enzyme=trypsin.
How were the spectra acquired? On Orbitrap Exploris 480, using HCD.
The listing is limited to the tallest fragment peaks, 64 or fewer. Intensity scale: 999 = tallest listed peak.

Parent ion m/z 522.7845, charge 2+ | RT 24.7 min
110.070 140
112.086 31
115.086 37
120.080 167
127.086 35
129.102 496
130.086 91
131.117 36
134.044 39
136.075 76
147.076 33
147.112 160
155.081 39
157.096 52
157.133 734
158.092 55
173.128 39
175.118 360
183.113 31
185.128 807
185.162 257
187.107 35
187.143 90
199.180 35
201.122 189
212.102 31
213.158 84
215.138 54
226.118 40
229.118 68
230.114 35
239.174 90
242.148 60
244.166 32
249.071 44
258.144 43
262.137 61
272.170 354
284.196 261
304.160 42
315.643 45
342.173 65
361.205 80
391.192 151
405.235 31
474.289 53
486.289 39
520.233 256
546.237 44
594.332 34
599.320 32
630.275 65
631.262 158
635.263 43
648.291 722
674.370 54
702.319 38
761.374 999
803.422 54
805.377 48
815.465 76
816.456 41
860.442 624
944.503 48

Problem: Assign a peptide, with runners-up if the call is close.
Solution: ALVIQESER
Estimated probability: 99%
Other contenders: none

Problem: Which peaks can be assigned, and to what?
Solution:
* 112.086 = imm. R-NH3
* 157.133 = a2
* 158.092 = y1-NH3
* 175.118 = y1
* 185.128 = b2
* 185.162 = internal LV-CO
* 213.158 = internal LV
* 242.148 = internal IQ
* 284.196 = b3
* 304.160 = y2
* 315.643 = y5-H2O 2+
* 391.192 = y3
* 520.233 = y4
* 630.275 = y5-H2O
* 631.262 = y5-NH3
* 648.291 = y5
* 761.374 = y6
* 860.442 = y7